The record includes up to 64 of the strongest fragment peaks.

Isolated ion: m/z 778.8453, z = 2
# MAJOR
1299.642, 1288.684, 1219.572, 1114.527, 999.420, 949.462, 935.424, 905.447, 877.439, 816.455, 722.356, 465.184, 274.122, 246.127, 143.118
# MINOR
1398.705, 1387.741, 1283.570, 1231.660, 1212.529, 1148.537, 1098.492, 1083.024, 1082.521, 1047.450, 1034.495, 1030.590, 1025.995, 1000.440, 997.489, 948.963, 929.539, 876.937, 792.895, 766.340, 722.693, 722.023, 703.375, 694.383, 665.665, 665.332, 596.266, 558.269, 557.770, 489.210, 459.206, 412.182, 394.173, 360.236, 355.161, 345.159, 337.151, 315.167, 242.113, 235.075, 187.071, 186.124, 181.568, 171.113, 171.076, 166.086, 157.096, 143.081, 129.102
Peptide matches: {"C(+57.02)IANVGSREM(+15.99)GEAF": "90%"}
Modifications: carbamidomethylation on C1 and oxidation on M10
Molecular formula: C63H101N19O23S2
Explained intensity: 28%
Bonds covered: 6 of 13
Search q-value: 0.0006
From protein: AP-2 complex subunit alpha-1 (AP2A1, O95782)
Species: Homo sapiens
Neutral mass: 1555.676 Da
Specificity: one end was not made by the enzyme
Peaks accounted for:
166.086 y1
246.127 a2
274.122 b2
345.159 b3
459.206 b4
558.269 b5
596.266 b11++
935.424 y9-CH4SO
999.420 y9
1034.495 y10-CH4SO
1098.492 y10
1148.537 y11-CH4SO
1212.529 y11
1219.572 y12-CH4SO
1283.570 y12

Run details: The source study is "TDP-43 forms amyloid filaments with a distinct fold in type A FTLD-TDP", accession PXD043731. The sample analysed here came from Homo sapiens. The protein sample was treated with chymotrypsin for digestion. Peptides were fragmented with HCD and the spectra were recorded on Orbitrap Eclipse.